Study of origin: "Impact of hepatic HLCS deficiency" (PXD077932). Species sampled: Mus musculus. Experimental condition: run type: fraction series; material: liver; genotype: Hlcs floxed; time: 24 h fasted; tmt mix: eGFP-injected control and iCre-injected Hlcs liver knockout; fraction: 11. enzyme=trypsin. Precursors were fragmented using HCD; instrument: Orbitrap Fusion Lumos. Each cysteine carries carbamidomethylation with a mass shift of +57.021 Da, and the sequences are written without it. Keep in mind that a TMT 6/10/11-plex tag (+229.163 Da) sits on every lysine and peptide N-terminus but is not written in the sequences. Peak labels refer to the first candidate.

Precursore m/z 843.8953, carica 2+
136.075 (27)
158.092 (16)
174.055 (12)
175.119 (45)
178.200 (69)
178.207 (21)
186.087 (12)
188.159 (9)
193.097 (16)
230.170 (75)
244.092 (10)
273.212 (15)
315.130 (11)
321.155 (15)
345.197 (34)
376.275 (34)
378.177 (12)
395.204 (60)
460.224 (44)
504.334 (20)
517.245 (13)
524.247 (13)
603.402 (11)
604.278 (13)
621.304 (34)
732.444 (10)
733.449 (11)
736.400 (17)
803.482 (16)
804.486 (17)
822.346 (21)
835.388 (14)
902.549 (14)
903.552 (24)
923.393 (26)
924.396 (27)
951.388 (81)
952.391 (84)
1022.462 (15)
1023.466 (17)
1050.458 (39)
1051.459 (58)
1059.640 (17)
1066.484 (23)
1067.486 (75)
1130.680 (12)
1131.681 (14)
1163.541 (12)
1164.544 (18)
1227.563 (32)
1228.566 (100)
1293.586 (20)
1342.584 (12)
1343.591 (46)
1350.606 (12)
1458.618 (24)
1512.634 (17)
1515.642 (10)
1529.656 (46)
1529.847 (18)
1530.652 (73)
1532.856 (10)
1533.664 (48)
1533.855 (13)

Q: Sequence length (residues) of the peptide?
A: Residues: 12.

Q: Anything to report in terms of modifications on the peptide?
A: Yes, it has dioxidation on W5.

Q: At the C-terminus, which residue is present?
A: It is arginine (R).

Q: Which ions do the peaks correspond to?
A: {"175.119": "y1 +R", "395.204": "y3 +GY", "524.247": "y4 +E", "736.400": "y6 +VI", "1227.563": "y10", "1342.584": "y11 +D", "345.197": "b1 +D", "460.224": "b2 +D", "517.245": "b3 +G", "604.278": "b4 +S", "822.346": "b5 +W[Dioxidation]", "951.388": "b6 +E", "1050.458": "b7 +V", "1163.541": "b8 +I", "158.092": "y1-NH3", "321.155": "y2-NH3", "378.177": "y3-NH3", "1066.484": "y8-NH3", "923.393": "a6", "1022.462": "a7", "835.388": "prec-NH3^2", "136.075": "imm Y", "230.170": "intact tag", "924.396": "a6 isotope", "952.391": "b6 isotope", "1023.466": "a7 isotope"}

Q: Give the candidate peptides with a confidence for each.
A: DDGSW[Dioxidation]EVIEGYR (confidence 90%)